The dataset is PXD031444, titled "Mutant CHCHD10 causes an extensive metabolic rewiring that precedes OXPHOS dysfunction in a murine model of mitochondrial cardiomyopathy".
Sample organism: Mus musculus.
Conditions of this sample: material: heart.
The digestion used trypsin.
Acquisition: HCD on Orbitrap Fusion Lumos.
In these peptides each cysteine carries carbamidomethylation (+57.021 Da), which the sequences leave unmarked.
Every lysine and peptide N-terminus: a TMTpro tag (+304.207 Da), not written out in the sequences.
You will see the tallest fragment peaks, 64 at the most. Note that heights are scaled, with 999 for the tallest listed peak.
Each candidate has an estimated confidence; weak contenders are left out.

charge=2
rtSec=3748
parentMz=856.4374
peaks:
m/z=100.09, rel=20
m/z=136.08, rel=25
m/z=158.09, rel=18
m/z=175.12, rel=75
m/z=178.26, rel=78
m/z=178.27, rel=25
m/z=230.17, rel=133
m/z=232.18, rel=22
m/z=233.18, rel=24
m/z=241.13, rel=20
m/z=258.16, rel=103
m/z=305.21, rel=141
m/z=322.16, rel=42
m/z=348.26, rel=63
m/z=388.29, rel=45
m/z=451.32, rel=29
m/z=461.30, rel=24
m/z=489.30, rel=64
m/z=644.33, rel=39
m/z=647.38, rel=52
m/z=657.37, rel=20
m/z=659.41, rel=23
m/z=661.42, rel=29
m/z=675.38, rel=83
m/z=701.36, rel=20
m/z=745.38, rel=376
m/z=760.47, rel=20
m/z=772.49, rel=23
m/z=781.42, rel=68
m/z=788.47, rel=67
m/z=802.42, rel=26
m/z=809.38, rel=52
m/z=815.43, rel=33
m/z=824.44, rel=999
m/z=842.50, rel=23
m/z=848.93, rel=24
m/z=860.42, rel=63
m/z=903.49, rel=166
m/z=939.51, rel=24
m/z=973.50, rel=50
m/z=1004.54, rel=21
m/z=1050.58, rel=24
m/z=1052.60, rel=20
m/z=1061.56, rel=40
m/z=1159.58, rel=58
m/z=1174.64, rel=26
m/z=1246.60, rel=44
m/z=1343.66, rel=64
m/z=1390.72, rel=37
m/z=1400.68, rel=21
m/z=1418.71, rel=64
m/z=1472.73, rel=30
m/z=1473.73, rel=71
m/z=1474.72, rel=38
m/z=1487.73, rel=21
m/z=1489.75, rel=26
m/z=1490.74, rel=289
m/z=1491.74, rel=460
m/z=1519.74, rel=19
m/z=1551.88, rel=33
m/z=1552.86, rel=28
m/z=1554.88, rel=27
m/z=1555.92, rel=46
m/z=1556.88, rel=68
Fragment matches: 175.12 (y1 +R), 322.16 (y2 +M(ox)), 809.38 (y7), 489.30 (b2 +PS), 675.38 (b3 +W), 788.47 (b4 +I), 903.49 (b5 +D), 1004.54 (b6 +T), 1061.56 (b7 +G), 1174.64 (b8 +L), 1390.72 (b10 +SE), 158.09 (y1-NH3), 258.16 (y2-CH4SO), 644.33 (y6-CH4SO), 745.38 (y7-CH4SO), 860.42 (y8-CH4SO), 973.50 (y9-CH4SO), 1159.58 (y10-CH4SO), 1246.60 (y11-CH4SO), 657.37 (b3-H2O), 1519.74 (b11-H2O), 461.30 (a2), 647.38 (a3), 760.47 (a4), 824.44 (parent-CH4SO++), 305.21 (whole tag)
Ranked matches:
1. PSWIDTGLSEM(ox)R - 99%
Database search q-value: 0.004 | Species: Mus musculus | Observed mass: 1710.860 Da | Order not fixed by the main ion series: P1-S2, S9-E10